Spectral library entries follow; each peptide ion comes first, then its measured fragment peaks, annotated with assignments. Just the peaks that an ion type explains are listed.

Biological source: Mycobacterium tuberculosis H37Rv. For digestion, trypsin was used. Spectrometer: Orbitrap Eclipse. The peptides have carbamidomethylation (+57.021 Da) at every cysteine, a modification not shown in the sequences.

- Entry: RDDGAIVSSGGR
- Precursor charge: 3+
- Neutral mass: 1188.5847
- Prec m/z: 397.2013
Ion m/z,rel. int.,ion
158.092,19.5,y1-17
175.119,53.6,y1
289.161,17.0,y3
376.194,23.4,y4
387.163,17.5,b3
444.186,20.7,b4
463.227,100.0,y5
487.227,62.3,a5
508.248,16.2,b11(2+)
515.223,89.5,b5
562.296,33.4,y6
600.312,71.2,a6
628.307,42.5,b6
END
Match confidence: near certain

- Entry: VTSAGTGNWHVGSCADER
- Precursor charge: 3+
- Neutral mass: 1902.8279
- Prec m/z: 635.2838
Ion m/z,rel. int.,ion
110.071,15.6,immonium H
159.076,9.6,internal SA
173.128,47.5,a2
175.119,24.4,y1
183.113,13.1,b2-18
201.124,25.5,b2
270.148,10.3,b3-18
304.162,73.1,y2
515.726,8.5,y9(2+)
516.228,8.7,y9(2+) isotope
694.296,9.6,y12(2+)
737.292,11.3,y6
744.819,15.8,y13(2+)
764.323,16.6,y14-18(2+)
773.331,37.1,y14(2+)
794.312,100.0,y7
808.848,17.5,y15(2+)
852.365,54.1,y16(2+)
893.378,65.3,y8
902.886,10.5,y17(2+)
903.391,17.5,y17(2+) isotope
1030.438,49.5,y9
1216.516,11.6,y10
END
Match confidence: near certain

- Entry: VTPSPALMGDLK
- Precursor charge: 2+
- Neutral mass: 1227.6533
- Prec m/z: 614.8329
Ion m/z,rel. int.,ion
129.102,15.1,y1-18
147.112,7.3,y1
157.097,24.2,internal PS-28
167.081,5.4,internal PS-18
169.097,7.3,internal PA
173.128,31.5,a2
185.092,30.0,internal PS
201.123,20.9,b2
260.197,22.9,y2
282.180,6.9,internal PAL
353.183,7.6,internal PSPA
367.196,5.8,b4-18
422.735,55.3,y8(2+)
432.249,9.5,y4
466.254,6.0,y9(2+)
514.777,27.2,y10(2+)
563.284,10.6,y5
585.271,14.5,internal PALMGD
676.368,21.9,y6
747.405,10.7,y7
844.460,100.0,y8
931.486,19.7,y9
1010.521,6.5,y10-18
1028.545,47.5,y10
END
Match confidence: near certain